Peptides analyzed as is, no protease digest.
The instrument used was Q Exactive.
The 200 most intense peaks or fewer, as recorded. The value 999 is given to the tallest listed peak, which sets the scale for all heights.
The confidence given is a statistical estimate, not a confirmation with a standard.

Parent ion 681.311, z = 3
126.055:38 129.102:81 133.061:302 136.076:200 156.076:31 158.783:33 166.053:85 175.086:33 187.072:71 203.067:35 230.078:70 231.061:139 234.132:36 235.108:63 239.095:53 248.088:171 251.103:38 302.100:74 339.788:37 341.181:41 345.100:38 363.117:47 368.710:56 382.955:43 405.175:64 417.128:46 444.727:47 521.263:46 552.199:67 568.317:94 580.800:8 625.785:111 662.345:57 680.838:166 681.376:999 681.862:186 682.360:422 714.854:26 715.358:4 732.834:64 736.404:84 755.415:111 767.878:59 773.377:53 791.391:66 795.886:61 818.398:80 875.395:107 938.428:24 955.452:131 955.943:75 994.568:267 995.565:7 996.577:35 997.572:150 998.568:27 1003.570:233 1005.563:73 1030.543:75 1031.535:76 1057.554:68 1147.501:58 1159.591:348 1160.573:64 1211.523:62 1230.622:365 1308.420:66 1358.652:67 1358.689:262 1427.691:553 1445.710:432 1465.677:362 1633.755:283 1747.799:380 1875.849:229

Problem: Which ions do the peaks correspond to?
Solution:
* 133.061 = y1
* 136.076 = immonium Y
* 187.072 = internal AD
* 230.078 = y2-H2O
* 231.061 = y2-NH3
* 235.108 = internal YA
* 248.088 = y2
* 251.103 = internal SY
* 302.100 = internal ADD
* 345.100 = y3-H2O
* 363.117 = y3
* 405.175 = internal FQE
* 417.128 = y4-NH3
* 714.854 = b13-NH3++
* 715.358 = b13-NH3++ 13C
* 755.415 = b7
* 795.886 = b14-H2O++
* 955.452 = b17++
* 1030.543 = b9
* 1159.591 = b10
* 1230.622 = b11
* 1358.689 = b12
* 1427.691 = b13-H2O
* 1445.710 = b13

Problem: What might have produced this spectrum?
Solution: {"ANKRAVDFQEAQSYADDN": "99%"}

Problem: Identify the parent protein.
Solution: Ras-related protein Rab-5A (RAB5A, P20339), residues 138 to 155.

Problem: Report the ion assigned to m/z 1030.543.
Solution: The identity of the m/z 1030.543 peak is b9: the first 9 residues (ANKRAVDFQ), charge 1+.

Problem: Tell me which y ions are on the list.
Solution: y1, y2 and y3.